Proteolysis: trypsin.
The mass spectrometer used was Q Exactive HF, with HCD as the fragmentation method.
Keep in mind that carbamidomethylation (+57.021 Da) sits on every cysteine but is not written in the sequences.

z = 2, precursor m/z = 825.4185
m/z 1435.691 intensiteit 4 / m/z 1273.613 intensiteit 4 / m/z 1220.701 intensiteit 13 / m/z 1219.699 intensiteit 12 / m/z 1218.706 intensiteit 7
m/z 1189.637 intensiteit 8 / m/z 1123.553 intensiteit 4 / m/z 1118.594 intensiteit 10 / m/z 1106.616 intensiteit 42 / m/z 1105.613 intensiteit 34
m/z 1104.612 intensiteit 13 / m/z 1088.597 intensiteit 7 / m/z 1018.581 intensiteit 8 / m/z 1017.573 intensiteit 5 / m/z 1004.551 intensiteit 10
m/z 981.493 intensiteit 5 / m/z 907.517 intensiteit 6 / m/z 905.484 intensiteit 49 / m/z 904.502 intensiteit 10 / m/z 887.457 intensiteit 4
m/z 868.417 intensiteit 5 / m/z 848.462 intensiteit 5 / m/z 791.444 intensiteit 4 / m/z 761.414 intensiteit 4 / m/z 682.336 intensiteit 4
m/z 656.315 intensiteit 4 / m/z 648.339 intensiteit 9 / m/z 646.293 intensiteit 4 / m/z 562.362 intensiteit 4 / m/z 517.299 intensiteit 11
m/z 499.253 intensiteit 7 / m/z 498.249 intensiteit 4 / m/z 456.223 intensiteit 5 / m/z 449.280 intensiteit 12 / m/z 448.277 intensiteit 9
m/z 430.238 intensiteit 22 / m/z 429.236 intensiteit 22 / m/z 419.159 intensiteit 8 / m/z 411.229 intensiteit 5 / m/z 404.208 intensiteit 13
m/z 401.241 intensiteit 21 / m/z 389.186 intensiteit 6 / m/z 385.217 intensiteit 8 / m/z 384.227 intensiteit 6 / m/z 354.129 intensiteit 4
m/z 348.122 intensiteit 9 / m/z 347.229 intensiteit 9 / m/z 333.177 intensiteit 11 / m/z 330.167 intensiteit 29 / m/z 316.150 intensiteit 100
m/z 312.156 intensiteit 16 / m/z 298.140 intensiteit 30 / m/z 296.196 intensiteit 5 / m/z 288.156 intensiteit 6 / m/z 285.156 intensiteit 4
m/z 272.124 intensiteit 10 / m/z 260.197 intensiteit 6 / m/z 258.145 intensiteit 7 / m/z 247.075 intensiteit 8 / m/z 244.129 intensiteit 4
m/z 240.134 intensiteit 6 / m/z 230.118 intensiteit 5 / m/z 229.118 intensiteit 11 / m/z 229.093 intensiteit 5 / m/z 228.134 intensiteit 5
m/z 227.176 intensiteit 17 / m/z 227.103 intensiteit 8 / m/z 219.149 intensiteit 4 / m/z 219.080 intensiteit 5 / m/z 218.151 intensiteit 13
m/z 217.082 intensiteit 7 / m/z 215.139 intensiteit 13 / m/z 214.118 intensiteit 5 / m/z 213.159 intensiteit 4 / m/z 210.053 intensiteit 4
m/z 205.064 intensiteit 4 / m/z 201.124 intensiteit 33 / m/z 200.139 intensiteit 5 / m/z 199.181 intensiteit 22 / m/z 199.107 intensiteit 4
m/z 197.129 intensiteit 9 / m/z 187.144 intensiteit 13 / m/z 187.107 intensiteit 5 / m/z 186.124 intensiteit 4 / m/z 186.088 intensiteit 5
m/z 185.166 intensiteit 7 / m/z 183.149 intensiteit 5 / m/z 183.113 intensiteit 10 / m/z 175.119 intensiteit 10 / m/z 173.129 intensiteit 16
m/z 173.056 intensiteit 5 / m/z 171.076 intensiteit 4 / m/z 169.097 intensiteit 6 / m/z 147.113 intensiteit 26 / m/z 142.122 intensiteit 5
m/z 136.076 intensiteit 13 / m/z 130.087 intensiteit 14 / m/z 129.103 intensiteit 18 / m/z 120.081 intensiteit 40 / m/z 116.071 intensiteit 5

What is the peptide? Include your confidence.
1. ITDMANVGSLMIADAK: secure, 99%

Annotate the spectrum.
129.103: y1-H2O
130.087: y1-NH3
147.113: y1
187.144: a2
197.129: b2-H2O
200.139: y2-H2O
201.124: y2-NH3
215.139: b2
218.151: y2
240.134: int. GSL-H2O
244.129: int. VGS
258.145: int. GSL
285.156: int. ANV
312.156: b3-H2O
316.150: y3-NH3
330.167: b3
333.177: y3
348.122: int. TDM
389.186: int. GSLM
404.208: y4
419.159: int. TDMA
517.299: y5
646.293: b6
648.339: y6
761.414: y7
848.462: y8
887.457: y9-H2O
905.484: y9
1004.551: y10
1118.594: y11
1189.637: y12
1435.691: y14

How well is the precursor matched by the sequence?
Calculated m/z 825.4155 implies an error of +3.6 ppm.